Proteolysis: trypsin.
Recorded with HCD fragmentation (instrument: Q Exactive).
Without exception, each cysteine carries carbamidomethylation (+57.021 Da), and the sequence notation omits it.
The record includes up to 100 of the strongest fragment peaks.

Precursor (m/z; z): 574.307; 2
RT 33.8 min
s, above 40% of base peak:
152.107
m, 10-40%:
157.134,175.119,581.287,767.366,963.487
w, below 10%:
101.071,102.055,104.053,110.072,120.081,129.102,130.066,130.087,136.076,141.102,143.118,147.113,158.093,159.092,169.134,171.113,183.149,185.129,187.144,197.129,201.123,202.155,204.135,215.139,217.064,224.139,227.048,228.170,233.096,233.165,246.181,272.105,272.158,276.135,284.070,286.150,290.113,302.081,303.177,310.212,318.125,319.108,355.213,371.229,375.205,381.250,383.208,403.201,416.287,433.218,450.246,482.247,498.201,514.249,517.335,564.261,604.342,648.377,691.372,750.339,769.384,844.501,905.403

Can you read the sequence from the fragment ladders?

From precursor m/z 574.307 and charge 2+, the neutral mass comes to 1146.599 Da.

Starting from water plus a proton (19.018), the y series reads from the C-terminus:
y1 175.119: +156.101 = R
y2 303.177: +128.058 = Q
y3 450.246: +147.069 = F
y4 581.287: +131.041 = M
y5 767.366: +186.079 = W
y 963.487: +196.121 = a gap that fits P + V (order open)
Whole peptide (MH+) minus the last y ion: 184.12 = a gap that fits A + L/I (order open)

Stepping through the b ions from the N-terminus, beginning from a proton (1.007):
b2 185.129: +184.122 = a gap that fits A + L/I (order open)
b 381.250: +196.121 = a gap that fits P + V (order open)

Partial sequence: [184.122 Da][196.121 Da]WMFQR.

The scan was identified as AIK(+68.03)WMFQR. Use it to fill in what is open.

184.122: AI, 184.121 by calculation
196.121: K(+68.03), 196.121 by calculation
Total: 1146.601 Da calculated, 1146.599 Da from the precursor.

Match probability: 99%
Ion assignments:
m/z 101.071: imm Q
m/z 104.053: imm M
m/z 120.081: imm F
m/z 157.134: a2
m/z 158.093: y1-NH3
m/z 159.092: imm W
m/z 175.119: y1
m/z 185.129: b2
m/z 286.150: y2-NH3
m/z 303.177: y2
m/z 381.250: b3
m/z 433.218: y3-NH3
m/z 450.246: y3
m/z 482.247: y6²⁺
m/z 514.249: int. K(+68.03)WM
m/z 564.261: y4-NH3
m/z 581.287: y4
m/z 750.339: y5-NH3
m/z 767.366: y5
m/z 963.487: y6